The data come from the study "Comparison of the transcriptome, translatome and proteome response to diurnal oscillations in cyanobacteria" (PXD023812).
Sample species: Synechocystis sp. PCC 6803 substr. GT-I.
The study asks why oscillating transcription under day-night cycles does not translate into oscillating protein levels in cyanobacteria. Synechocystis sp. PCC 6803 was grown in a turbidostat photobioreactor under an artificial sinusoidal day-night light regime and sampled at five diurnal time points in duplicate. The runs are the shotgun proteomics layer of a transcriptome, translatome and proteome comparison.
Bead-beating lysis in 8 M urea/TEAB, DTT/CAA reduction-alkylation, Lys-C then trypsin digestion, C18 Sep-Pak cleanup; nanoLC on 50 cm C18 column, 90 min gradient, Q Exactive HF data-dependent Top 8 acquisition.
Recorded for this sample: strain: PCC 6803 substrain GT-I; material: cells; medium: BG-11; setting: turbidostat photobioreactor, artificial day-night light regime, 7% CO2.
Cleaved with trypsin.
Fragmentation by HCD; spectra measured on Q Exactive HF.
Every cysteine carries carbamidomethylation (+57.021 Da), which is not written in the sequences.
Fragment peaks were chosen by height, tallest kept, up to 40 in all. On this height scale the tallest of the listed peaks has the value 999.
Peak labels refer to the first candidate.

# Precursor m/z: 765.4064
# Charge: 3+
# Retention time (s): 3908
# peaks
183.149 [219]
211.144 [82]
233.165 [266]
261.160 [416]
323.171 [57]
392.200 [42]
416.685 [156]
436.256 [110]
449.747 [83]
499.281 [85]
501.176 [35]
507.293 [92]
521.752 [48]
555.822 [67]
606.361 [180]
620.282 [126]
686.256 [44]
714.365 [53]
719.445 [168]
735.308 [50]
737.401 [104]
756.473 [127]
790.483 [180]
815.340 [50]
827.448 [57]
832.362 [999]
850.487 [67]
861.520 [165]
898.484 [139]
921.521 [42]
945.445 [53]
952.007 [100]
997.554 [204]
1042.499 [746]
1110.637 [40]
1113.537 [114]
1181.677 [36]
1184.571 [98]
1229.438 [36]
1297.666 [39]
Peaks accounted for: 832.362: y7 | 1042.499: y9 | 261.160: b2 | 233.165: a2 | 183.149: internal-PI-CO | 997.554: b10 | 416.685: y7(2+) | 898.484: b9 | 620.282: y5 | 1113.537: y10 | 436.256: internal-PPGAI | 952.007: y19(2+) | 1184.571: y11 | 507.293: internal-PPGAIA | 211.144: internal-PI | 827.448: b8 | 323.171: internal-PPGA | 714.365: b7 | 945.445: y8 | 815.340: y7-NH3 | 735.308: y6 | 521.752: y9(2+) | 686.256: internal-PDCQGQ | 392.200: b3 | 1110.637: b11 | 1297.666: y12 | 1181.677: b12 | 501.176: internal-PDCQ
Candidate sequences:
1. FLMPPGAIAVLAAPIPDCQGQK 99%
Chemical formula: C104H168N26O28S2; Monoisotopic mass: 2293.1963 Da; Cleavages seen: 13 of 21; From protein: peptidoglycan lytic exotransglycosylase (mltA, Q55666); Protein positions: 311-332; Taxon: Synechocystis sp.; Neutral mass: 2293.197 Da